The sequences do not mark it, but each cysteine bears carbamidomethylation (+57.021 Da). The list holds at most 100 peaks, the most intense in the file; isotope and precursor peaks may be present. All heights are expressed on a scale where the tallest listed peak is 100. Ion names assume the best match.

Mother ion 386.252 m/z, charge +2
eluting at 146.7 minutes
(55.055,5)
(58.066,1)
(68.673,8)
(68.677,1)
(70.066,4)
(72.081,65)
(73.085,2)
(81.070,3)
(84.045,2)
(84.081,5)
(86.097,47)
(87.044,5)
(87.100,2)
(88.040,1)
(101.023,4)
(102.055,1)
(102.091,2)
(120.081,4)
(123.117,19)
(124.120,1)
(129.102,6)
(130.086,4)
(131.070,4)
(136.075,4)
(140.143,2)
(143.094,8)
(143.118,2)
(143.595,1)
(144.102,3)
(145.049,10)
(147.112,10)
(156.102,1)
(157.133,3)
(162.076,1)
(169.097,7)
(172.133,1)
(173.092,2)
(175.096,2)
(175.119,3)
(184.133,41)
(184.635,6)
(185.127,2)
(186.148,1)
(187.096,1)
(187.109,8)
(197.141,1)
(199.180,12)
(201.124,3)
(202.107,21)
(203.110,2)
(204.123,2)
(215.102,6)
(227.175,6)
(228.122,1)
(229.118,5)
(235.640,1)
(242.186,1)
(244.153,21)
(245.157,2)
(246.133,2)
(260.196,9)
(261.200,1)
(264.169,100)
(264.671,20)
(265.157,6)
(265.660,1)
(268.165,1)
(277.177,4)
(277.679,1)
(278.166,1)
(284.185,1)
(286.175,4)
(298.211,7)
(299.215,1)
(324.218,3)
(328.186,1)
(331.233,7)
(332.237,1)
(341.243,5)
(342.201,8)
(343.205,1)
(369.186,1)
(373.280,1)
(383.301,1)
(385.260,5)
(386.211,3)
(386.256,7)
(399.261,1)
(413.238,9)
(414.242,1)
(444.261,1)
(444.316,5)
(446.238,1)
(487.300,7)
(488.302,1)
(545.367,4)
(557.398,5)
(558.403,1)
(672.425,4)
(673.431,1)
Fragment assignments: immonium V = 72.081; immonium V iso1 = 73.085; immonium K-NH3 = 84.081; immonium L/I = 86.097; immonium L/I iso1 = 87.100; immonium D = 88.040; y_1-H2O+ = 129.102; y_1-NH3+ = 130.086; y_1+ = 147.112; a_2+ = 187.109; b_2+ = 215.102; y_2-H2O+ = 242.186; y_2+ = 260.196; y_2+ iso1 = 261.200; int LLA = 298.211; int LLA iso1 = 299.215; b_3+ = 328.186; y_3+ = 331.233; y_3+ iso1 = 332.237; int DLL = 342.201; int DLL iso1 = 343.205; int DLLA = 413.238; int DLLA iso1 = 414.242; y_4+ = 444.316; y_5+ = 557.398; y_5+ iso1 = 558.403; y_6+ = 672.425; y_6+ iso1 = 673.431
Sequence: VDLLAIK, 99%
Modifications: none
Elemental formula: C36H66N8O10
Explained intensity: 34%
Bonds covered: 6 of 6
Source protein: Wiskott-Aldrich syndrome protein family member (zgc:109889, A0A8M1P3G3)
Position in protein: 73-79
Protein's organism: Danio rerio
Neutral mass: 770.489 Da

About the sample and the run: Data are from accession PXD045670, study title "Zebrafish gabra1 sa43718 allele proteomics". Organism: Danio rerio. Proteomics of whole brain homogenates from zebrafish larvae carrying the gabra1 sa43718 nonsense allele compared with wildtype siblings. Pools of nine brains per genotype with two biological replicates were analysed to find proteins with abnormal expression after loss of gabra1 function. The sample: material: whole brain homogenate. Digestion was done with trypsin. MS instrument: Q Exactive.